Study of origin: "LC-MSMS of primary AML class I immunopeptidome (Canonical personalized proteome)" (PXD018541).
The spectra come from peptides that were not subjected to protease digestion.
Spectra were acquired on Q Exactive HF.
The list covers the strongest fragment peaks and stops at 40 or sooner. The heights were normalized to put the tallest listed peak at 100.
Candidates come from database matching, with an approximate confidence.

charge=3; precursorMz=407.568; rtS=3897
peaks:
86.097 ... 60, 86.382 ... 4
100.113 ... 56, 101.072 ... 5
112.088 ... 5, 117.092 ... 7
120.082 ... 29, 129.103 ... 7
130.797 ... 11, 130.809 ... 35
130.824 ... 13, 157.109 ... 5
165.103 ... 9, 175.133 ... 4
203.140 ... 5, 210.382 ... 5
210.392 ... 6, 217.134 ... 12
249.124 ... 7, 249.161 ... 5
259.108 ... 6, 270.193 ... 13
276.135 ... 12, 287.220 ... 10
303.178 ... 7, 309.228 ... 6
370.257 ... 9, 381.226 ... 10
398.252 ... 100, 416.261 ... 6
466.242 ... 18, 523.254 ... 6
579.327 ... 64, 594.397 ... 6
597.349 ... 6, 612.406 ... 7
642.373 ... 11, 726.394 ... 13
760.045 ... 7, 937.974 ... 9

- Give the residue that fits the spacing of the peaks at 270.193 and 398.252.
  The distance between the peaks is 128.059, which fits the residue mass of glutamine (Q), 128.059.

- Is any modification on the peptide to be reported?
  No modification to report.

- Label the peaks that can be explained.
  466.242 -> y_3, 579.327 -> y_4, 726.394 -> y_5, 270.193 -> b_2, 398.252 -> b_3, 642.373 -> b_5, 381.226 -> b_3-NH3, 370.257 -> a_3, 86.097 -> immonium L/I, 101.072 -> immonium Q, 112.088 -> immonium R-NH3, 120.082 -> immonium F

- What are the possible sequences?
  RLQPFLQRY
ID confidence: 0.99

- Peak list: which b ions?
  b2, b3 and b5.

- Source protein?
  Large proline-rich protein BAG6 (BAG6, P46379), residues 289 to 297.

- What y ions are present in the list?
  y3, y4 and y5.